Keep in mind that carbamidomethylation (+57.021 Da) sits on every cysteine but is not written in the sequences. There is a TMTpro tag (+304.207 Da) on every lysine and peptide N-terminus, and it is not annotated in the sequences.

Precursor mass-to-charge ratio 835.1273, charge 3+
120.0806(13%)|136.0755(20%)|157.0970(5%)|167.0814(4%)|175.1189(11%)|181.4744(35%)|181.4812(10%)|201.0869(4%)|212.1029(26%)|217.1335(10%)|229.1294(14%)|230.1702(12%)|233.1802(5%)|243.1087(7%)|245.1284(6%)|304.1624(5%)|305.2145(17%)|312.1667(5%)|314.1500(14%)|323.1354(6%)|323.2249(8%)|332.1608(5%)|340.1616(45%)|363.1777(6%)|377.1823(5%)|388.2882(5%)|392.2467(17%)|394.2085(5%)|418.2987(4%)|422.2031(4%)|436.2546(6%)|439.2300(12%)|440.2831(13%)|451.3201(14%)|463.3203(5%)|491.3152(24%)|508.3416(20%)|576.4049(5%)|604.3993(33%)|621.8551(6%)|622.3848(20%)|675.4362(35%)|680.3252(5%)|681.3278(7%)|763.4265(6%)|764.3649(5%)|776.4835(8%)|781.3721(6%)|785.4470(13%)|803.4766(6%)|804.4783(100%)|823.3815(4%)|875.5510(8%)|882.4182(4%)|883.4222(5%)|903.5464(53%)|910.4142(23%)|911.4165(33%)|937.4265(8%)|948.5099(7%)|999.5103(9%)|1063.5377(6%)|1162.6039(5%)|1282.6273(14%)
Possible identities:
  SVLAEVPNQVVDYYNGK (confidence 99%)
Modifications: only the fixed ones | Molecular formula: C101[13C]14H181N23[15N]4O34 | Theoretical neutral mass: 2502.3615 Da | Precursor error: -0.6 ppm | Matched intensity: 58% | Bond coverage: 13 of 16 | Observed mass: 2502.360 Da | Residues whose order the peaks leave open: P7-V10
Marked peaks:
136.0755 imm(Y)
201.0869 internal-AE
212.1029 internal-PN
243.1087 internal-NQ
305.2145 tag ion
340.1616 internal-PNQ
392.2467 b1+
439.2300 internal-VPNQ
451.3201 y1+
463.3203 a2+
491.3152 b2+
508.3416 y2+
576.4049 a3+
604.3993 b3+
622.3848 y3+
675.4362 b4+
776.4835 a5+
785.4470 y4+
804.4783 b5+
875.5510 a6+
903.5464 b6+
948.5099 y5+
1063.5377 y6+
1162.6039 y7+

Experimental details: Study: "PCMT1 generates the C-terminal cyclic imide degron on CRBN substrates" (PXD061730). The study covers Homo sapiens and Mus musculus. Recorded for this sample: run type: fraction series; material: hippocampus; tmt channels: wild type and Crbn knockout mice (4 each); fraction: 14. Protease: trypsin. The fragmentation method was HCD, and the measurements were made on Orbitrap Eclipse.